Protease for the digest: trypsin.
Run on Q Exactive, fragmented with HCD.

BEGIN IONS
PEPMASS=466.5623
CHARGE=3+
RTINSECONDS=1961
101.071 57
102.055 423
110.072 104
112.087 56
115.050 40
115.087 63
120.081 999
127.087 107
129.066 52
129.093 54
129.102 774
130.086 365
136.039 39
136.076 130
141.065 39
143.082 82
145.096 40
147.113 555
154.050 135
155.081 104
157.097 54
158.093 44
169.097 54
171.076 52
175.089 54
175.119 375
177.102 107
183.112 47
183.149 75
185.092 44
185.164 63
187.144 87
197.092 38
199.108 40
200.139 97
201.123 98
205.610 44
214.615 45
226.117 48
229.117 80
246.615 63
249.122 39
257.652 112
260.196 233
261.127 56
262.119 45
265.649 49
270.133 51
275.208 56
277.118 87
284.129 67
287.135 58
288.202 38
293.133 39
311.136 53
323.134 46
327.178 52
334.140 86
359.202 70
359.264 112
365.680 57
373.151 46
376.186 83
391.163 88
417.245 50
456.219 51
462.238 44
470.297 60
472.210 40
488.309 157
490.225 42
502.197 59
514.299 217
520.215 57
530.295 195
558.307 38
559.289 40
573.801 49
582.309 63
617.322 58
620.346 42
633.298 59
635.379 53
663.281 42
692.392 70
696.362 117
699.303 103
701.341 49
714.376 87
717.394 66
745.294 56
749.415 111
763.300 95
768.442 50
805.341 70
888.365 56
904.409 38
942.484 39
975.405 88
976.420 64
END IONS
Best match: SM[Oxidation]REEGGFEVIK, very high, 99%
Molecular formula: C59H96N16O21S; Intensity explained: 49%
Peak assignments:
ion	m/z
immonium E	102.055
immonium R-NH3	112.087
immonium F	120.081
y1-H2O	129.102
y1-NH3	130.086
y1	147.113
b2-CH4SO	171.076
y2	260.196
int. GGF	262.119
b3-CH4SO	327.178
int. GFE	334.140
y3	359.264
b7-H2O²⁺	373.151
int. FEV	376.186
int. EGGF	391.163
b4-CH4SO	456.219
y4-H2O	470.297
int. REEG	472.210
y4	488.309
b4	520.215
y10-NH3²⁺	573.801
y10²⁺	582.309
y5	635.379
y6	692.392
b7-CH4SO	699.303
b7-H2O	745.294
y7	749.415
b7	763.300